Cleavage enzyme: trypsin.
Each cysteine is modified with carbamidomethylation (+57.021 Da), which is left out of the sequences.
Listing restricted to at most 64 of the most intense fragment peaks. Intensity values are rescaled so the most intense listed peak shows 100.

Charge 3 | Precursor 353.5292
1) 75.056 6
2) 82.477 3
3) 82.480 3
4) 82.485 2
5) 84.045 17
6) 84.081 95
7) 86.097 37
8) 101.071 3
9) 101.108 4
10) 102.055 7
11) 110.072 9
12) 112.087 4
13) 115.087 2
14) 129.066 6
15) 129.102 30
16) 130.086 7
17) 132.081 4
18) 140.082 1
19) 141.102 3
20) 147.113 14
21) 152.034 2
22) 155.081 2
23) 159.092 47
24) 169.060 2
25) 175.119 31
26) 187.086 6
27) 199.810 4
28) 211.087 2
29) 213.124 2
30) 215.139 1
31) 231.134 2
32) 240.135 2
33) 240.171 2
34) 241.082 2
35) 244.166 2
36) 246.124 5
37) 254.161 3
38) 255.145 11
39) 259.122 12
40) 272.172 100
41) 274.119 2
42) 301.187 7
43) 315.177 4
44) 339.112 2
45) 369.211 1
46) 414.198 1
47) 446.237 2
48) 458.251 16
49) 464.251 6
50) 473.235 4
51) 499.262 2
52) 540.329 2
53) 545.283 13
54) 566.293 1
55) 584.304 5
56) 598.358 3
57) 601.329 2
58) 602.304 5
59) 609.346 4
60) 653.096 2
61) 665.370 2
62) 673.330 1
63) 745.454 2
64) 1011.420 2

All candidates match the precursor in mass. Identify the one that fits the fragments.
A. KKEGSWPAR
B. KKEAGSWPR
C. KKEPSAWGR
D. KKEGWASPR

Choice B, KKEAGSWPR.

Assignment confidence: almost certain
Ions assigned: 84.045 (E-H2O immonium) | 84.081 (K-NH3 immonium) | 101.071 (internal AG-CO) | 101.108 (a1+) | 102.055 (E immonium) | 112.087 (R-NH3 immonium) | 129.066 (internal AG) | 129.102 (b2++) | 159.092 (W immonium) | 175.119 (y1+) | 240.171 (b2-NH3+) | 246.124 (internal SW-CO) | 254.161 (y2-H2O+) | 255.145 (y2-NH3+) | 272.172 (y2+) | 274.119 (internal SW) | 369.211 (b3-NH3+) | 458.251 (y3+) | 545.283 (y4+) | 584.304 (b6-NH3+) | 601.329 (b6+) | 602.304 (y5+)